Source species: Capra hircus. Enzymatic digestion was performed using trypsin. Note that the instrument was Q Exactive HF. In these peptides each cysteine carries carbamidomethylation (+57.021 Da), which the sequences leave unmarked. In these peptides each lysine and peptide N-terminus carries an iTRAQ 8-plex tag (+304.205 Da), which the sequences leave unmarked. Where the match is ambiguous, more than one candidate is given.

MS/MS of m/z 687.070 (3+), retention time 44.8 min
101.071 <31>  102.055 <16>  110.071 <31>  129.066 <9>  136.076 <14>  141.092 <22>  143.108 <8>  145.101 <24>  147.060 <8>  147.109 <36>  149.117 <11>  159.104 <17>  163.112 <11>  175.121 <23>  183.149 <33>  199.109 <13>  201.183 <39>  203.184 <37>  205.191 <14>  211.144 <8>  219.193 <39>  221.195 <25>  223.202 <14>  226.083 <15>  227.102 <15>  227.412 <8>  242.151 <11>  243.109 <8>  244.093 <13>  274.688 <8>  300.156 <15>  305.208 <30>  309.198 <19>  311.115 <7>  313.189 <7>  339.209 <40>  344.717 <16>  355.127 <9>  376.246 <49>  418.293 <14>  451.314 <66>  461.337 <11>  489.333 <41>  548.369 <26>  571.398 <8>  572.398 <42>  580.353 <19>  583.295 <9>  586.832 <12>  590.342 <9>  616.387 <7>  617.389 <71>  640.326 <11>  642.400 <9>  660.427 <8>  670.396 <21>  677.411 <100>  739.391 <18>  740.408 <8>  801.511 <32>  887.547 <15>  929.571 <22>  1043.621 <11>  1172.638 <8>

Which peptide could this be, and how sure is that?
ALQALQNEPIPEK [high, 99%]

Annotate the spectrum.
imm. Q	101.071
imm. E	102.055
y3^2	339.209
b1	376.246
y1	451.314
a2	461.337
b2	489.333
y2	580.353
b3	617.389
y3	677.411
b5	801.511
y5	887.547
b6	929.571
b7	1043.621
b8	1172.638

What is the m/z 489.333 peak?
m/z: 489.333 | Ion: b2 | Description: the first 2 residues (AL), charge 1+

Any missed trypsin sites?
It has none.

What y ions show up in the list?
y1, y2, y3 and y5.

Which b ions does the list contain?
b1, b2, b3, b5, b6, b7 and b8.